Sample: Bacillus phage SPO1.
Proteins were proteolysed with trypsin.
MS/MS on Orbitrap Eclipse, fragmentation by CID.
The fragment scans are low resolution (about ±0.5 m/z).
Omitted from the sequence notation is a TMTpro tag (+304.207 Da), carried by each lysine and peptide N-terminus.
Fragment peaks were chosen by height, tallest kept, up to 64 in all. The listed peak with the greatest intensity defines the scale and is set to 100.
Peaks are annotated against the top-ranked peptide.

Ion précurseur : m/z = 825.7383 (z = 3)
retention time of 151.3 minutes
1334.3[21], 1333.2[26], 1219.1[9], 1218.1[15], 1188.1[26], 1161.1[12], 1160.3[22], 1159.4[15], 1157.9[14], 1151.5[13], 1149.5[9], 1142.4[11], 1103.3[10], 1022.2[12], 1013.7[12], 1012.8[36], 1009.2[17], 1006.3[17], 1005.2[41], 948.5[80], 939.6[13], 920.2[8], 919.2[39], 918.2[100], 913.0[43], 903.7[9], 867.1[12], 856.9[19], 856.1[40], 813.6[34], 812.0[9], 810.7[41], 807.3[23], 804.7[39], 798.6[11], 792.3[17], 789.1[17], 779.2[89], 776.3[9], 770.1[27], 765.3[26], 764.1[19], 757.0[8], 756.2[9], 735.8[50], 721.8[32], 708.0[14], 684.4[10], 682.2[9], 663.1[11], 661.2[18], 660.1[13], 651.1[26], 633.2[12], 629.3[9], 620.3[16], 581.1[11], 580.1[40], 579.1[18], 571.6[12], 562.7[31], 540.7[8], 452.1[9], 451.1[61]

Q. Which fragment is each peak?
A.
579.1: y5
708.0: y6
918.2: y8
1005.2: y9
1142.4: y10
571.6: y10(2+)
629.3: y11(2+)
682.2: b3
1103.3: b6
1218.1: b7
1333.2: b8
735.8: b9(2+)
779.2: b10(2+)
948.5: b13(2+)
1022.2: b14(2+)
770.1: b10-H2O(2+)
919.2: y8 isotope
1006.3: y9 isotope
1219.1: b7 isotope
1334.3: b8 isotope

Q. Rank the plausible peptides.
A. {"TLYEYEDDHSPIEFVTGR": "98%"}

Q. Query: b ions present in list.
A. b3, b6, b7, b8, b9, b10, b13 and b14.